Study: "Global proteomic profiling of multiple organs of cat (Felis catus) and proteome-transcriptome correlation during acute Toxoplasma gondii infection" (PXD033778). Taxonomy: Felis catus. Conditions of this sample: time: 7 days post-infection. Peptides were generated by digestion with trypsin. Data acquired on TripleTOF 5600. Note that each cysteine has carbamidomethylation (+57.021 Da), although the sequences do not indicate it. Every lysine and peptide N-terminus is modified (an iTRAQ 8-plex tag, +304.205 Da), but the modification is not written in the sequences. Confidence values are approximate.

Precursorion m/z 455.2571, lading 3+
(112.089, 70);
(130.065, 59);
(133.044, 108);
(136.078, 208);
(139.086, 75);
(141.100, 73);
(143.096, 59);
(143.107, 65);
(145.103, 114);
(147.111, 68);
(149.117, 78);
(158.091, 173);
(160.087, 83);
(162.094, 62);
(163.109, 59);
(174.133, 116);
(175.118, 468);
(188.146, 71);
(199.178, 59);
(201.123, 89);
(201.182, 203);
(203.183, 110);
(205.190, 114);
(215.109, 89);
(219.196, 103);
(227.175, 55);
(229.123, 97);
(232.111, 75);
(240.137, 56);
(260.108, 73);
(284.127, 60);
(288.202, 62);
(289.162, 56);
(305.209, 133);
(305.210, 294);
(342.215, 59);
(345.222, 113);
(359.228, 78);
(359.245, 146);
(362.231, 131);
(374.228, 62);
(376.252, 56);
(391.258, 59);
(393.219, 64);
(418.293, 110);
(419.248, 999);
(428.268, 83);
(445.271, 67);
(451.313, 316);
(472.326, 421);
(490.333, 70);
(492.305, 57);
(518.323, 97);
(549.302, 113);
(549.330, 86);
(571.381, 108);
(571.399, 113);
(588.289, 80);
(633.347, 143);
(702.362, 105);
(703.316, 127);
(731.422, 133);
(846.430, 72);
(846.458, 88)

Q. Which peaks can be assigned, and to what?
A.
419.248: b1
175.118: y1
472.326: y4
305.210: tag ion
158.091: y1-17
359.245: y3
633.347: b3
731.422: y6
571.399: y5
133.044: imm. C(cam)
518.323: b2
846.458: y7
490.333: a2
391.258: a1
342.215: y3-17

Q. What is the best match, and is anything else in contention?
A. NVDCVLLAR
Confidence in the match: 0.99

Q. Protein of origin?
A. S-methyl-5'-thioadenosine phosphorylase (MTAP, A0ABI7Y5T0), residues 52 to 60.